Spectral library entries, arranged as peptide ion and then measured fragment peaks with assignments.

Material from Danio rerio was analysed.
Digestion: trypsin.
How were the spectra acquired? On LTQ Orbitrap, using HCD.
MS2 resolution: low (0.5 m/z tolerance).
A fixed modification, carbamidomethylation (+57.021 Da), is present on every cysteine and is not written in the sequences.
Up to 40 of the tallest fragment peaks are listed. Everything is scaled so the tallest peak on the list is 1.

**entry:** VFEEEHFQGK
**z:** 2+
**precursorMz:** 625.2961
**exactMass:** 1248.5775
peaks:
• 120.24, 0.39 "immonium F"
• 129.15, 0.14 "y1-H2O"
• 143.22, 0.39
• 147.07, 0.21 "y1"
• 204.14, 0.29 "y2"
• 219.08, 0.94 "a2"
• 247.15, 0.46 "b2"
• 256.15, 0.34
• 277.05, 0.20
• 284.26, 0.17
• 315.14, 0.13 "y3-NH3"
• 332.25, 0.15 "y3"
• 479.34, 0.30 "y4"
• 493.32, 0.35
• 502.11, 0.23
• 525.26, 0.13
• 567.51, 0.15
• 575.84, 0.81 "y9²⁺"
• 607.38, 0.13
• 616.31, 0.55
• 672.22, 0.18
• 727.37, 0.12 "y6-H2O"
• 745.31, 0.24 "y6"
• 746.30, 0.13 "y6 M+1"
• 773.00, 0.12
• 789.35, 0.14
• 853.40, 0.17
• 856.33, 0.11 "y7-H2O"
• 857.43, 0.18 "y7-NH3"
• 874.39, 0.51 "y7"
• 875.40, 0.17 "y7 M+1"
• 902.49, 0.15
• 966.50, 0.36
• 985.47, 0.21 "y8-H2O"
• 986.49, 0.12 "y8-H2O M+1"
• 1003.42, 1.00 "y8"
• 1004.47, 0.40 "y8 M+1"
• 1046.44, 0.13 "b8"
• 1150.52, 0.37 "y9"
• 1151.50, 0.13 "y9 M+1"
//
How sure: 99%

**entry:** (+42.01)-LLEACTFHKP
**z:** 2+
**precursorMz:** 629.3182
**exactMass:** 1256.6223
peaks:
• 128.00, 1.00 "a1"
• 129.06, 0.17
• 147.13, 0.06
• 175.04, 0.07
• 195.08, 0.17
• 199.06, 0.07
• 241.16, 0.47 "a2"
• 242.07, 0.10
• 244.05, 0.12 "y2"
• 251.13, 0.15 "b2-H2O"
• 266.13, 0.35
• 269.10, 0.17 "b2"
• 315.02, 0.05
• 353.10, 0.04
• 368.18, 0.04
• 381.08, 0.07 "y3"
• 386.11, 0.05
• 398.23, 0.12 "b3"
• 425.28, 0.04
• 469.18, 0.05 "b4"
• 486.72, 0.05
• 496.47, 0.04
• 545.46, 0.04
• 546.73, 0.05
• 591.04, 0.05
• 617.21, 0.07
• 674.48, 0.06
• 713.74, 0.04
• 745.38, 0.16
• 746.23, 0.12
• 789.47, 0.07 "y6"
• 796.50, 0.05
• 859.34, 0.04 "b7-H2O"
• 874.33, 0.27
• 875.42, 0.05
• 981.61, 0.04
• 987.71, 0.07
• 989.44, 0.10 "y8"
• 990.54, 0.04 "y8 M+1"
• 1102.60, 0.04 "y9"
//
How sure: 90%